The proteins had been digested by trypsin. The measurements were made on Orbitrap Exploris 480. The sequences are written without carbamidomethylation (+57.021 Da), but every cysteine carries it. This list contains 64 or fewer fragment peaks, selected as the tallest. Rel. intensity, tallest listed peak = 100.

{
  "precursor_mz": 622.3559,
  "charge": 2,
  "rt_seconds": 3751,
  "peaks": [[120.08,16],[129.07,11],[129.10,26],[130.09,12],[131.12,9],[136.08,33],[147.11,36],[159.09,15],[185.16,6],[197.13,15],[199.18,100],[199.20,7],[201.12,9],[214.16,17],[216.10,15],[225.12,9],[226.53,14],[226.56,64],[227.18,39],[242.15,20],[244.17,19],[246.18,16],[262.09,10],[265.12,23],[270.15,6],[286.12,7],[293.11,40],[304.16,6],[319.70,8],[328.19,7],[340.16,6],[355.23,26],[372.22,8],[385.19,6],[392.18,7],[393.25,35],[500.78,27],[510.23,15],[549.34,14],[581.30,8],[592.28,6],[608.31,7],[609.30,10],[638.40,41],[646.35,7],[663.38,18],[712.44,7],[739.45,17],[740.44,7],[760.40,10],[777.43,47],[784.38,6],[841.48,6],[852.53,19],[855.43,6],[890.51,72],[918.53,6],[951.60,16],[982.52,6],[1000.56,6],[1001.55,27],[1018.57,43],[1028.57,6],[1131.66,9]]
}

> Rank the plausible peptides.
YEVLTPGVIPR
How sure: almost certain

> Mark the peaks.
136.08 -> Y immonium | 265.12 -> a2 | 293.11 -> b2 | 319.70 -> y6++ | 392.18 -> b3 | 638.40 -> y6 | 739.45 -> y7 | 852.53 -> y8 | 951.60 -> y9
Probable co-eluting peptide: LLQINNGVFVK (2+, m/z 622.87): 147.11 -> y1 | 227.18 -> b2 | 246.18 -> y2 | 355.23 -> b3 | 393.25 -> y3 | 549.34 -> y5 | 663.38 -> y6 | 777.43 -> y7 | 890.51 -> y8 | 1018.57 -> y9 | 1131.66 -> y10